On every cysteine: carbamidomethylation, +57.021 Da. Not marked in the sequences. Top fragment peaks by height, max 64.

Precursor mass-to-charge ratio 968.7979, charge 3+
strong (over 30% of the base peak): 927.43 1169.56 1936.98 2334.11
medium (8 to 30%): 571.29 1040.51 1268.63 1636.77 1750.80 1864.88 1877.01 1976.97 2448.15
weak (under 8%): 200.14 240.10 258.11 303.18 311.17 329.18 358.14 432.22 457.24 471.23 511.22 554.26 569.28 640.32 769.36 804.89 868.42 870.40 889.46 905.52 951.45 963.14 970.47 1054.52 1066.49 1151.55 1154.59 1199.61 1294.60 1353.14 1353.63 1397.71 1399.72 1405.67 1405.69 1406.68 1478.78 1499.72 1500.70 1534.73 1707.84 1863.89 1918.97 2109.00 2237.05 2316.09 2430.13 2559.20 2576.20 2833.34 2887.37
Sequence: AKEQNPEMIISEEHVELGTEAHEAGR
Confidence in the match: 0.99
Chemical formula: C121H194N36O45S; Precursor error: -0.0 ppm; Share of listed intensity explained: 68%; Cleavages seen: 22 of 25; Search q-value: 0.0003; Protein match: PRC-barrel domain protein (SRIMR7_11620, A0ABY3YY85); Location: 171-196; Neutral mass: 2903.372 Da; Residues the ladder does not order: S11-E12, A24-R26
Explained peaks:
- 2334.11: y21
- 1169.56: y11
- 927.43: y9
- 1040.51: y10
- 1864.88: b16
- 1268.63: y12
- 1750.80: y16
- 2448.15: y22
- 1636.77: b14
- 1976.97: y18
- 571.29: b5
- 2559.20: y23-NH3
- 2316.09: y21-H2O
- 200.14: b2
- 1406.68: y13+i
- 2576.20: y23
- 640.32: y6
- 1353.63: b12-NH3
- 1405.67: y13
- 329.18: b3
- 1534.73: y14
- 554.26: b5-NH3
- 870.40: y8
- 303.18: y3
- 2237.05: y20
- 457.24: b4
- 1499.72: b13
- 2833.34: y25
- 311.17: b3-H2O
- 1151.55: y11-H2O
- 358.14: internal-PEM
- 569.28: y5
- 868.42: b15²⁺
- 1353.14: y24²⁺
- 432.22: y4
- 258.11: internal-EQ
- 1154.59: b10
- 769.36: y7
- 471.23: internal-PEMI
- 2430.13: y22-H2O
- 1054.52: y19²⁺
- 240.10: internal-EQ-H2O
- 1863.89: y17

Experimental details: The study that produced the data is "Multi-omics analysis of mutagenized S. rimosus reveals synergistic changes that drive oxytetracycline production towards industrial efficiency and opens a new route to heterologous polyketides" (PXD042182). The specimen is from Streptomyces rimosus subsp. rimosus. Sample details: material: cells. Digestion of the proteins employed trypsin. Analysis was carried out on Q Exactive HF. Processing: isotope clusters collapsed and converted to charge 1; other peaks left as measured.